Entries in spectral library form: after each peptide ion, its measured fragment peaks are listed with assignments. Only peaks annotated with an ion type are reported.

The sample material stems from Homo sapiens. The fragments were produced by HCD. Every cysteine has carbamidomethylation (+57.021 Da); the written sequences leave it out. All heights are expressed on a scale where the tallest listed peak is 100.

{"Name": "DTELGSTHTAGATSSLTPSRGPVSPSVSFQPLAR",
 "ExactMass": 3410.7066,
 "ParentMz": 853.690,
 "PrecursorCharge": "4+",
 "m_z": [101.0715,110.0719,120.0812,127.0506,127.0869,129.0661,145.0610,155.0818,175.1193,185.0924,189.0874,199.0717,217.0822,328.1145,346.1250,456.2937,551.3066,584.3511,699.8053,731.4206,818.4531,864.4005,891.4875,917.5204,942.0102,942.4187,998.5536,1004.5530,1013.4541,1042.0697,1070.4757,1085.5847,1086.0842,1101.6042,1141.5118,1147.0569,1156.0616,1398.6154],
 "i": [16,11,100,11,4,7,3,11,8,7,3,10,4,12,12,26,11,12,4,18,37,4,59,10,42,4,16,4,9,17,4,10,17,11,11,8,9,7],
 "label": ["immonium Q","immonium H","immonium F","internal GS-H2O","internal GP-CO","internal AG","internal GS","internal GP","y1","internal PS","a2","b2-H2O","b2","b3-H2O","b3","y4","y10++","y5","b15-H2O++","y6","y7","b18++","y17++","y8","y18++","b9","y19++","y9","b10","y20++","b11","y21++","y21++ isotope","y10","b12","b24-H2O++","b24++","b15-H2O"]}
Chance of being right: 99%

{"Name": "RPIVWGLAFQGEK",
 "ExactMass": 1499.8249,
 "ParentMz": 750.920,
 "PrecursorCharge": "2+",
 "m_z": [120.0812,129.1026,130.0867,147.1132,159.0919,258.1449,315.1296,333.1779,443.2275,444.2082,461.2335,466.3173,608.3063,652.3919,679.3405,709.4136,741.9126,742.4147,794.5067,822.5000,849.4448,865.5455,893.5403,1012.6075,1035.5267,1040.5942,1168.6692,1225.6731,1326.7384,1344.7437,1354.7349,1355.7349],
 "i": [36,100,14,21,3,10,3,35,7,14,12,3,20,3,10,4,9,15,4,11,14,6,23,12,10,16,13,8,4,15,9,12],
 "label": ["immonium F","y1-H2O","y1-NH3","y1","immonium W","y2-H2O","internal QGE","y3","y4-H2O","y4-NH3","y4","b4","y5","b5","y6","b6","p-H2O++","p-NH3++","a7","b7","y8","a8","b8","a9","y9","b9","b10","b11","y12-H2O","y12","b12","b12 isotope"]}
Chance of being right: 99%

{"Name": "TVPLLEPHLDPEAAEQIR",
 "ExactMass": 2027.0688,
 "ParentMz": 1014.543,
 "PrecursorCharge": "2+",
 "m_z": [173.1288,175.1192,201.1237,298.1759,324.2284,340.1873,348.2028,356.2181,364.1633,366.1765,411.2593,416.2602,453.2703,463.2297,506.3374,616.3433,635.3795,639.8247,640.3254,687.3802,688.3533,688.8534,744.3669,896.4589,913.4742,1028.5016,1141.5833,1278.6523,1375.6989,1486.7385,1504.7438],
 "i": [20,11,12,7,27,4,5,4,3,5,7,7,32,24,5,3,4,6,8,9,9,15,3,4,100,19,8,3,37,4,4],
 "label": ["a2","y1","b2","b3","internal PLL","internal LEP","internal PHL","internal LLE","internal EPH","internal HLD","b4","y3","internal PLLE","internal PHLD","b5-H2O","y5","b6-H2O","y11++","y11++ isotope","y6","y12++","y12++ isotope","y13-NH3++","y8-NH3","y8","y9","y10","y11","y12","y13-H2O","y13"]}
Chance of being right: 99%

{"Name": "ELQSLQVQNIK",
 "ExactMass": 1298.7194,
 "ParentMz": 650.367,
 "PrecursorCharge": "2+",
 "m_z": [129.1021,130.0864,147.1122,215.1382,225.1223,243.1314,353.1805,374.2387,440.2126,484.2865,502.2961,601.3636,712.3998,842.5060,929.5372],
 "i": [21,10,22,43,15,8,23,24,38,11,23,42,17,22,100],
 "label": ["y1-H2O","y1-NH3","y1","a2","b2-H2O","b2","b3-H2O","y3","b4-H2O","y4-H2O","y4","y5","y6-NH3","y7","y8"]}
Chance of being right: 99%